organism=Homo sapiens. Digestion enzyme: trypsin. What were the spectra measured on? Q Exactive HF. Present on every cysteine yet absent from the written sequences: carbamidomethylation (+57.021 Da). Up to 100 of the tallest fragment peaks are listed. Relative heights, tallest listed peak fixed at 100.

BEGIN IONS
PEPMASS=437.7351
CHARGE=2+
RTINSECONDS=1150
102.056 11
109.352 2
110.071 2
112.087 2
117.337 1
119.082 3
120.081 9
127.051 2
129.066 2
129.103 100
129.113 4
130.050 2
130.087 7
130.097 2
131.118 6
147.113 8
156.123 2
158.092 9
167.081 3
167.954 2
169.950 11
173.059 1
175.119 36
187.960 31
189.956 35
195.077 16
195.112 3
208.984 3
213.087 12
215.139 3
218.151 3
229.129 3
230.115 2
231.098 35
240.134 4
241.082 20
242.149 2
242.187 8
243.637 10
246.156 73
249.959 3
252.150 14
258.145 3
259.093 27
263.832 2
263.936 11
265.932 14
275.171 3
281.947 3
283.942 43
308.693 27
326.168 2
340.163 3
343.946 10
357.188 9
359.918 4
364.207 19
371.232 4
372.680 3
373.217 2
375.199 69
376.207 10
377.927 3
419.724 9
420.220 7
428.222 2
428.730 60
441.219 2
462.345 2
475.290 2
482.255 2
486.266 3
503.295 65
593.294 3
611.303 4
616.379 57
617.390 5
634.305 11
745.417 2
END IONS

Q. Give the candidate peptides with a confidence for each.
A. EELKEAR
Posterior probability: 99%

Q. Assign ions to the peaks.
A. 246.156 = y2; 375.199 = y3; 503.295 = y4; 428.730 = p-H2O++; 616.379 = y5; 175.119 = y1; 231.098 = a2; 259.093 = b2; 308.693 = y5++; 241.082 = b2-H2O; 364.207 = y6-H2O++; 252.150 = y4++; 102.056 = a1; 243.637 = y4-NH3++; 357.188 = y3-H2O; 158.092 = y1-NH3; 242.187 = int. LK; 240.134 = int. KE-H2O; 611.303 = b5-H2O; 129.113 = immonium R; 371.232 = int. ELK; 258.145 = int. KE; 486.266 = y4-NH3; 229.129 = y2-NH3; 112.087 = immonium R-NH3; 745.417 = y6; 373.217 = y6++

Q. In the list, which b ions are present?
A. b2.